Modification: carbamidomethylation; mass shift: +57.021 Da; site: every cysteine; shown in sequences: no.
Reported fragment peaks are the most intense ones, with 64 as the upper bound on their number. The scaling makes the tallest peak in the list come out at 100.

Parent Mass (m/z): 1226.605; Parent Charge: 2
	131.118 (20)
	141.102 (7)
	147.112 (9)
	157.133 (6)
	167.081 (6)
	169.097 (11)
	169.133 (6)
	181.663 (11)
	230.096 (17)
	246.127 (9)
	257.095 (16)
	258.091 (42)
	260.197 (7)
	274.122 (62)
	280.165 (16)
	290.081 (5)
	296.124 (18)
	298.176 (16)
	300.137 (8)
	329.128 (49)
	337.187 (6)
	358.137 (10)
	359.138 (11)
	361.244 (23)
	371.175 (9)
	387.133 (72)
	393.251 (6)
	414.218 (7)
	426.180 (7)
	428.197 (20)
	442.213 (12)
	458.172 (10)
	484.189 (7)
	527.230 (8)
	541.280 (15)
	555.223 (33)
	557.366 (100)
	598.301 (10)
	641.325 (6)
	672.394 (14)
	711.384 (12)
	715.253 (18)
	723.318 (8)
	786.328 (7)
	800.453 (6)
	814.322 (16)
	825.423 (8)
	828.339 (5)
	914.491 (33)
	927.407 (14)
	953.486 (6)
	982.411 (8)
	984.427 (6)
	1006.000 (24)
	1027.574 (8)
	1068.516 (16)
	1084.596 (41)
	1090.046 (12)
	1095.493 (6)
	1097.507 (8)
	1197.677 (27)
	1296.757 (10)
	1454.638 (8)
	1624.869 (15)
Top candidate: LCPAPCEPACVLGINQDPVTIK (0.99)
Theoretical neutral mass: 2451.1960 Da | Intensity explained: 76% | Bond coverage: 15 of 21 | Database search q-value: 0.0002 | Species: Mycobacterium tuberculosis | Neutral mass: 2451.195 Da | Stretches of unproven order: L1-C2, P5-E7, P8-C10, P18-V19
Assignments:
m/z 147.112: y1
m/z 260.197: y2
m/z 361.244: y3
m/z 557.366: y5
m/z 672.394: y6
m/z 800.453: y7
m/z 914.491: y8
m/z 1027.574: y9
m/z 1084.596: y10
m/z 1197.677: y11
m/z 1296.757: y12
m/z 1624.869: y15
m/z 1006.000: y18(2+)
m/z 1090.046: y20(2+)
m/z 274.122: b2
m/z 371.175: b3
m/z 442.213: b4
m/z 828.339: b7
m/z 246.127: a2
m/z 414.218: a4
m/z 141.102: int. PA-CO
m/z 169.097: int. PA
m/z 230.096: int. CP-CO
m/z 258.091: int. CP
m/z 280.165: int. PVT-H2O
m/z 290.081: int. CE
m/z 298.176: int. PVT
m/z 329.128: int. CPA
m/z 358.137: int. NQD
m/z 387.133: int. PCE
m/z 426.180: int. CPAP
m/z 428.197: int. PACV
m/z 458.172: int. APCE
m/z 484.189: int. PCEP
m/z 541.280: int. PACVL
m/z 555.223: int. PAPCE
m/z 598.301: int. PACVLG
m/z 715.253: int. PCEPAC

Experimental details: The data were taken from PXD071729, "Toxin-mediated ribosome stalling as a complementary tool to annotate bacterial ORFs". The specimen is from Mycobacterium tuberculosis H37Rv. The protein sample was treated with trypsin for digestion. The spectra were recorded on Orbitrap Eclipse.